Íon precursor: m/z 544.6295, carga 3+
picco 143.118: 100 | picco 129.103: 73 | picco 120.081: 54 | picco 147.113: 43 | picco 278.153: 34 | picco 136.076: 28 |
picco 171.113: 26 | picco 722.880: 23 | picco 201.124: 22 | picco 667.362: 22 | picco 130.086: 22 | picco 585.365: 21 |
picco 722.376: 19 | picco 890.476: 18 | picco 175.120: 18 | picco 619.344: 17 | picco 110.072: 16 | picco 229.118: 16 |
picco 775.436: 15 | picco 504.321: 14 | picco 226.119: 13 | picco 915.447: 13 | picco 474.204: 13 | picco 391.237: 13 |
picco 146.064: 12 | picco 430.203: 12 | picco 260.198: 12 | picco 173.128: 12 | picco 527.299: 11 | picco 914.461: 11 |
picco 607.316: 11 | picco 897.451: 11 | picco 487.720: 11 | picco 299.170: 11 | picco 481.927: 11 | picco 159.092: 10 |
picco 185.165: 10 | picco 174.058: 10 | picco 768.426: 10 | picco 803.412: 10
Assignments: 129.103 y1-H2O, 130.086 y1-NH3, 143.118 a2, 147.113 y1, 171.113 b2, 173.128 SL-CO internal, 201.124 SL internal, 229.118 LD internal, 278.153 y2, 299.170 b3, 391.237 y3, 504.321 y4, 619.344 y5, 667.362 y12++, 722.376 y13-H2O++, 722.880 y13-NH3++, 775.436 y7, 890.476 y8, 914.461 b9
Best hit: AVQSLDKN[Deamidated]GVDLLMK (99%)
Modifications: deamidation on N8
Calculated monoisotopic mass: 1630.8600 Da
Mass error: +4.1 ppm
Taxon: Homo sapiens
Measured neutral mass: 1630.867 Da
Residues whose order the peaks leave open: A1-V2, S4-K7

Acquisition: Origin (species): Homo sapiens. Digestion enzyme: trypsin. Note that fragmentation was by HCD.